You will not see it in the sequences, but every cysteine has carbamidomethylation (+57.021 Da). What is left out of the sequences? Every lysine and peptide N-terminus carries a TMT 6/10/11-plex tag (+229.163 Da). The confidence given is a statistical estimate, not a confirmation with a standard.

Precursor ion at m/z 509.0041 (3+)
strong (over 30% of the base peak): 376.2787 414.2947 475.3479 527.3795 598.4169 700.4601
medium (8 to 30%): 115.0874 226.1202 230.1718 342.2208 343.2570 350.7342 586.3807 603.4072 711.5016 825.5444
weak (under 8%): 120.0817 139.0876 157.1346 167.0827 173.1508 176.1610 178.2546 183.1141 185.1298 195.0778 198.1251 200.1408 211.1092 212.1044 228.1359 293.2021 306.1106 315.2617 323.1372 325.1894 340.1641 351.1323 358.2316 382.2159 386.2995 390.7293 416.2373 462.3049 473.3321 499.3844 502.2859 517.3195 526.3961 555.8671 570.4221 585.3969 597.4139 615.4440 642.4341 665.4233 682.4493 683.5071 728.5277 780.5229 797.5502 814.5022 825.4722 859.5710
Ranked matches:
* LALAINPQVK - near certain, 99%
Modified residues: only the fixed ones; Molecular formula: C65[13C]8H127N15[15N]2O17; Explained intensity: 87%; Protein: Diguanylate cyclase/phosphodiesterase with PAS/PAC sensor(S) (Dhaf_2313, B8FTB0); Protein's organism: Desulfitobacterium hafniense
Ions assigned:
- 376.2787: y1
- 475.3479: y2
- 603.4072: y3
- 700.4601: y4
- 350.7342: y4^2
- 814.5022: y5
- 343.2570: b1
- 414.2947: b2
- 527.3795: b3
- 598.4169: b4
- 711.5016: b5
- 825.5444: b6
- 585.3969: y3-H2O
- 586.3807: y3-NH3
- 682.4493: y4-H2O
- 342.2208: y4-NH3^2
- 315.2617: a1
- 386.2995: a2
- 499.3844: a3
- 570.4221: a4
- 683.5071: a5
- 797.5502: a6
- 157.1346: internal AL-CO
- 185.1298: internal AL
- 198.1251: internal PQ-CO
- 200.1408: internal IN-CO
- 212.1044: internal NP
- 226.1202: internal PQ
- 228.1359: internal IN
- 325.1894: internal INP
- 340.1641: internal NPQ
- 230.1718: intact tag

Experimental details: Sample species: Desulfitobacterium hafniense DCB-2. Recorded for this sample: strain: DCB-2; material: cells; extract: OFF-Gel peptide fraction; fraction: 12. The digest was prepared with trypsin. Measured on Orbitrap Fusion Lumos (HCD).